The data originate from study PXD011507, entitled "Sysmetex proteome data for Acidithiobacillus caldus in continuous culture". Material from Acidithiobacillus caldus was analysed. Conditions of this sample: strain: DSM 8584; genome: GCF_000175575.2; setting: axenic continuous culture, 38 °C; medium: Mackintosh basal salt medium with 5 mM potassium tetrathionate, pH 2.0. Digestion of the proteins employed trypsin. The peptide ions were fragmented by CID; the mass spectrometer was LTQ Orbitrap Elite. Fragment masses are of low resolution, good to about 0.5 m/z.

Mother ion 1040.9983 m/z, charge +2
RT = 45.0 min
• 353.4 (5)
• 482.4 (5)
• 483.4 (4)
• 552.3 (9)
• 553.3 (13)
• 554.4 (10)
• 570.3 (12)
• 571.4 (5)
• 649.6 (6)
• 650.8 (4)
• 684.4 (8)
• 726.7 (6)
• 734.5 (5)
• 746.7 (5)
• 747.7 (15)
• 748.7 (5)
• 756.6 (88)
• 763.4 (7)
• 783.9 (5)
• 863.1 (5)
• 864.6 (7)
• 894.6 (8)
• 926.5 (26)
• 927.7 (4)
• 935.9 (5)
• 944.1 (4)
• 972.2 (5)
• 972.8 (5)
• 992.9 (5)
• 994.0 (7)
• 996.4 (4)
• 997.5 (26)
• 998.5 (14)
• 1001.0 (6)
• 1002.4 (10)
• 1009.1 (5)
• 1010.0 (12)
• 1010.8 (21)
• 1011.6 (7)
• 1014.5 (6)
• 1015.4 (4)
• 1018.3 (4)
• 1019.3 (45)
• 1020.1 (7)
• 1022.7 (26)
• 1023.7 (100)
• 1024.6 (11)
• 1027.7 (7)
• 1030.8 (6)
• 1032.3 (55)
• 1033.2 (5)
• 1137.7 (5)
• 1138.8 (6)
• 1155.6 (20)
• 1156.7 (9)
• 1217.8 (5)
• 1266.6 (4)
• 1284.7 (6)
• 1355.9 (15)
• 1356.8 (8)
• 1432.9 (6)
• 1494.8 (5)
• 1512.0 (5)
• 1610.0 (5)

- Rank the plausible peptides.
  HGFIDRAEQYTNSQGTTR
Match probability: 0.99

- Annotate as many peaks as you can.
  763.4 = y7, 864.6 = y8 +T, 1027.7 = y9 +Y, 1155.6 = y10 +Q, 1284.7 = y11 +E, 1355.9 = y12 +A, 756.6 = y13^2 +R, 944.1 = y16^2 +FID, 570.3 = b5, 926.5 = b8 +RAE, 1137.7 = y10-18, 1266.6 = y11-18, 1494.8 = y13-17, 747.7 = y13-18^2, 552.3 = b5-18, 553.3 = b5-17, 1032.3 = prec-18^2, 571.4 = b5 iso1, 927.7 = b8 iso1, 1156.7 = y10 iso1, 1356.8 = y12 iso1

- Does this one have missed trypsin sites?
  No cut occurred after R6, so the count is 1.

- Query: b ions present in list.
  b5 and b8.

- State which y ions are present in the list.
  y7, y8, y9, y10, y11, y12, y13 and y16.

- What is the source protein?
  Pyridine nucleotide-disulfide oxidoreductase (BAE27_00795, A0A1E7YRJ4), residues 293 to 310; the same sequence is also encoded elsewhere (other genes: 1).